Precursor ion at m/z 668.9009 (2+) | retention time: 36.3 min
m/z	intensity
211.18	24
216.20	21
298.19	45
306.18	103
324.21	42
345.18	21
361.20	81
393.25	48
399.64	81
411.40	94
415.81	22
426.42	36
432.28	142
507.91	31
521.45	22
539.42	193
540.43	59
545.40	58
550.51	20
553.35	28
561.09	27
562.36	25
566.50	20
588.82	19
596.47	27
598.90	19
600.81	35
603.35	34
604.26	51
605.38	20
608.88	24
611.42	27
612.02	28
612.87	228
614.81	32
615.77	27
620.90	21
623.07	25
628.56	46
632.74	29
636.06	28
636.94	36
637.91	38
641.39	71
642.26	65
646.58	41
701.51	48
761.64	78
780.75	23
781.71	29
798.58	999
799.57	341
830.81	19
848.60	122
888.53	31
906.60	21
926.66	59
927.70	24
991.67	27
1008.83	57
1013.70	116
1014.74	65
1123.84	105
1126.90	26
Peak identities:
211.18  b2
306.18  b3-H2O
399.64  y8²⁺
411.40  b4
521.45  b5-H2O
539.42  b5
540.43  b5+i
701.51  y7
798.58  y8
799.57  y8+i
926.66  y9
927.70  y9+i
1013.70  y10
1014.74  y10+i
1126.90  y11
Potential peptides:
1) LPLSKPPLGTASR, near certain, 99%
Calculated mass: 1335.7874 Da | Intensity explained: 51% | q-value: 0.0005 | Protein: Collagen alpha-1(XVIII) chain (A0A8V0ZQJ6) | Species: Gallus gallus | Order not shown by the fragments: L1-P2, P7-R13

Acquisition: The sample was taken from Gallus gallus. Experimental condition: strain: Lohmann Tradition laying hens; material: egg vitelline membrane; time: 28 days storage; treatment: storage at 4 °C. Protease: trypsin. The peptides were measured on LTQ Orbitrap Velos. Expect fragment mass errors of up to 0.5 m/z.